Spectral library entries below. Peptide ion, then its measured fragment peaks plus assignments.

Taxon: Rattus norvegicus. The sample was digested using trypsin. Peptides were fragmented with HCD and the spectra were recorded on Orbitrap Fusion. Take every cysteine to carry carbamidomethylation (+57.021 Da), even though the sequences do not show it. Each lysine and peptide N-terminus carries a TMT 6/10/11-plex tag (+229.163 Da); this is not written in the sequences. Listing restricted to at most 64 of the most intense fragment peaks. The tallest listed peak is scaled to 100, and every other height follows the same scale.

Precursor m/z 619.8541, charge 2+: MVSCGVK
158.136;2%, 173.149;6%, 175.156;2%,
176.159;5%, 186.153;7%, 188.159;8%,
218.150;2%, 221.160;2%, 229.166;2%,
230.170;100% "whole tag", 230.176;5%, 248.180;16%,
273.212;2%, 301.243;4%, 305.091;2% "internal SCG",
317.202;4%, 329.238;4%, 333.216;25% "a1+",
360.227;2%, 361.211;47% "b1+", 376.165;2%,
376.276;37% "y1+", 404.159;2% "internal VSCG", 432.284;11% "a2+",
448.243;2%, 449.246;3%, 460.279;21% "b2+",
475.233;2%, 475.344;7% "y2+", 504.334;3%,
519.316;5% "a3+", 529.299;3% "b3-H2O+", 532.366;16% "y3+",
544.365;6%, 547.311;15% "b3+", 555.851;2%,
587.870;2%, 591.366;3%, 616.333;2%,
624.312;2%, 632.304;2%, 649.334;2%,
673.353;3%, 679.346;10% "a4+", 689.330;2% "b4-H2O+",
690.434;2%, 691.436;2%, 692.396;14% "y4+",
707.341;9% "b4+", 712.456;3%, 736.368;2% "a5+",
764.362;19% "b5+", 779.427;29% "y5+", 835.436;9% "a6+",
860.487;2% "y6-H2O+", 863.431;8% "b6+", 878.495;19% "y6+",
881.439;6%, 910.554;2%, 1009.536;10%,
1066.563;2%, 1080.574;24%, 1081.572;26%,
1083.582;20%
Conf.: 99%

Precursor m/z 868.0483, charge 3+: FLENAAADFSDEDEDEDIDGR
120.081;75% "imm(F)", 120.084;4%, 136.076;9%,
158.092;13% "y1-NH3+", 175.119;20% "y1+", 176.160;5%,
181.061;5%, 185.092;4%, 186.153;4%,
188.160;6%, 201.123;6%, 214.086;9%,
215.114;7% "y2-NH3+", 217.082;7% "internal DE-CO", 226.119;4%,
227.066;11% "internal DE-H2O", 230.170;59% "whole tag", 232.140;79% "y2+",
235.108;18% "internal FS", 245.077;18% "internal DE", 248.181;100%,
258.109;5% "internal AAD", 288.203;7%, 310.186;6%,
330.141;5% "y3-NH3+", 332.124;5%, 342.094;5% "internal DED-H2O",
347.168;14% "y3+", 349.244;13% "a1+", 360.104;13% "internal DED",
365.239;8%, 367.208;8%, 376.276;15%,
377.239;33% "b1+", 402.726;12%, 460.251;28% "y4+",
462.328;4% "a2+", 489.145;4% "internal DEDE", 490.323;33% "b2+",
507.316;7%, 575.279;12% "y5+", 591.371;7% "a3+",
606.358;4%, 618.363;5%, 619.366;49% "b3+",
677.383;5%, 686.311;5% "y6-H2O+", 704.321;17% "y6+",
705.414;9% "a4+", 732.407;5%, 733.408;82% "b4+",
776.452;18% "a5+", 804.446;46% "b5+", 819.346;8% "y7+",
858.452;4% "b6-NH3+", 875.483;17% "b6+", 946.519;8% "b7+",
948.391;8% "y8+", 1049.528;6%, 1061.546;28% "b8+",
1063.417;9% "y9+", 1192.460;7% "y10+", 1307.487;4% "y11+",
1394.519;5% "y12+"
Conf.: 99%

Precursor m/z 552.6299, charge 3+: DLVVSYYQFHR
120.081;22% "imm(F)", 136.076;83% "imm(Y)", 141.102;3%,
158.092;5% "y1-NH3+", 169.097;3%, 175.119;32% "y1+",
181.097;4%, 185.092;3%, 213.087;14%,
220.165;3%, 223.108;12%, 230.170;40% "whole tag",
248.181;8%, 252.145;9%, 273.212;3%,
285.134;7% "internal FH", 292.129;6% "internal YQ", 295.151;12% "y2-NH3+",
299.139;4%, 312.178;12% "y2+", 329.239;6%,
345.197;46% "b1+", 360.155;8%, 375.688;3% "y5++",
376.276;20%, 387.292;14%, 396.167;3%,
413.194;3% "internal QFH", 428.307;4%, 430.287;24% "a2+",
442.220;8% "y3-NH3+", 457.278;3%, 458.281;90% "b2+",
459.246;23% "y3+", 494.329;3%, 511.343;4%,
512.340;26%, 529.355;22% "a3+", 539.339;28% "b3-H2O+",
556.348;4%, 557.350;100% "b3+", 569.294;5% "y4-H2O+",
570.278;12% "y4-NH3+", 587.305;28% "y4+", 628.423;5% "a4+",
631.413;4%, 638.408;8% "b4-H2O+", 656.418;35% "b4+",
659.408;6%, 715.455;4% "a5+", 725.440;30% "b5-H2O+",
733.341;7% "y5-NH3+", 743.450;23% "b5+", 750.368;35% "y5+",
785.476;5%, 871.487;5%, 888.502;6% "b6-H2O+",
900.502;3%, 906.513;4% "b6+", 913.431;15% "y6+",
983.437;3% "y7-NH3+", 997.555;4%, 1000.462;25% "y7+",
1099.531;4% "y8+"
Conf.: 99%

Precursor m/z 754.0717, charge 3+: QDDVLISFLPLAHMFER
120.081;38% "imm(F)", 175.119;12% "y1+", 181.108;4% "internal AH-CO",
183.113;3%, 183.149;13% "internal LP-CO", 193.109;5%,
207.113;7%, 209.103;9% "internal AH", 211.144;7% "internal LP",
230.170;6% "whole tag", 251.122;3%, 269.107;9% "internal HM",
282.182;6% "internal PLA", 296.197;8%, 304.162;2% "y2+",
322.188;5% "internal LAH", 330.182;2%, 340.144;8% "internal AHM",
350.183;5%, 358.230;6% "b1+", 360.169;7% "y5++",
391.246;7%, 395.688;4% "y6++", 398.165;4%,
400.722;3%, 416.176;2% "internal HMF", 419.241;9% "internal PLAH",
434.204;2% "y3-NH3+", 451.231;7% "y3+", 473.257;11% "b2+",
474.283;4%, 500.756;6% "y8++", 516.299;2%,
522.286;2%, 545.219;3% "internal HMFE", 550.282;8% "internal PLAHM",
565.245;2% "y4-NH3+", 582.272;14% "y4+", 587.281;2%,
588.284;91% "b3+", 616.256;2%, 659.358;6% "a4+",
687.352;100% "b4+", 697.350;4% "internal PLAHMF", 702.304;4% "y5-NH3+",
719.330;15% "y5+", 772.442;9% "a5+", 773.341;2% "y6-NH3+",
790.367;18% "y6+", 800.437;88% "b5+", 826.393;5%,
885.526;3% "a6+", 903.452;11% "y7+", 913.521;17% "b6+",
940.472;3%, 982.542;37% "b7-H2O+", 983.477;7% "y8-NH3+",
1000.504;71% "y8+", 1113.588;7% "y9+", 1119.625;2% "a8+",
1129.611;6% "b8-H2O+", 1147.621;3% "b8+", 1260.661;3% "y10+",
1347.688;7% "y11+"
Conf.: 99%